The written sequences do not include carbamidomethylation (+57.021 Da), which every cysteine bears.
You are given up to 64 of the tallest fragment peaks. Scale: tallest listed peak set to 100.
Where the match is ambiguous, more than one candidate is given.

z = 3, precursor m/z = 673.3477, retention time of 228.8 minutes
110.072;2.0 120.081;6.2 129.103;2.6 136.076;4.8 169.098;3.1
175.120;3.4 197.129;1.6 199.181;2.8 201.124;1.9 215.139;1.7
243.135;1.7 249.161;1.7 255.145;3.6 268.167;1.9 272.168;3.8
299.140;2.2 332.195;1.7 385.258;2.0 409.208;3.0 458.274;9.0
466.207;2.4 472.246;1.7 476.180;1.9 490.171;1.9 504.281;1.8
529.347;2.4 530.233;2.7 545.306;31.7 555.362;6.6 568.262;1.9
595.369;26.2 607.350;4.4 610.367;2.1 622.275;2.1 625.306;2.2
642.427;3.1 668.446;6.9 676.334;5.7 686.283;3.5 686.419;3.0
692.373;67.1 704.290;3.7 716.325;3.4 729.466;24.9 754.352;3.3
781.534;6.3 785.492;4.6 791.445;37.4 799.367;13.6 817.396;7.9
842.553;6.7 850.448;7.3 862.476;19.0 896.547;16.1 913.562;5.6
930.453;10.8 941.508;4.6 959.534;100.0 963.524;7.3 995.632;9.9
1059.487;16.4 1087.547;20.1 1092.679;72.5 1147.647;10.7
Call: LLDDMQTLEPAVFSSVPR (prob. 0.99)
Monoisotopic mass: 2017.0190 Da
Error: +1.1 ppm
Bond coverage: 10 of 17
From protein: Long-chain fatty acid CoA ligase, putative (BN1205_103635, V4YTZ2)
Organism: Toxoplasma gondii
Order not shown by the fragments: L1-Q6, T7-L8, S15-V16
Ion assignments:
- 175.120: y1
- 272.168: y2
- 458.274: y4
- 545.306: y5
- 692.373: y6
- 791.445: y7
- 862.476: y8
- 959.534: y9
- 716.325: b6
- 930.453: b8
- 1059.487: b9
- 255.145: y2-NH3
- 941.508: y9-H2O
- 799.367: b7-H2O
- 199.181: a2
- 169.098: internal PA
- 197.129: internal VP
- 215.139: internal TL
- 243.135: internal LE
- 268.167: internal PAV
- 476.180: internal DMQT
- 120.081: F immonium

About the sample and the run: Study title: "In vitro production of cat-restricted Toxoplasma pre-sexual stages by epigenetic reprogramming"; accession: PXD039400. Species in the dataset: Homo sapiens and Toxoplasma gondii RH. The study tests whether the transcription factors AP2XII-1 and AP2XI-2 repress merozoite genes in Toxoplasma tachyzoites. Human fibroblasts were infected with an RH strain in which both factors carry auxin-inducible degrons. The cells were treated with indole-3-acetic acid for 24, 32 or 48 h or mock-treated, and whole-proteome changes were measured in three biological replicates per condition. Recorded for this sample: strain: RH AP2XII-1 mAID / AP2XI-2 mAID; material: infected human foreskin fibroblast cells; genotype: AP2XII-1 and AP2XI-2 conditional double knockdown (auxin-inducible degron); treatment: indole-3-acetic acid (AP2 depletion); time: 48 h; medium: DMEM with 10% fetal bovine serum. Proteolysis was carried out with trypsin. The experiment used Q Exactive HF as its mass spectrometer.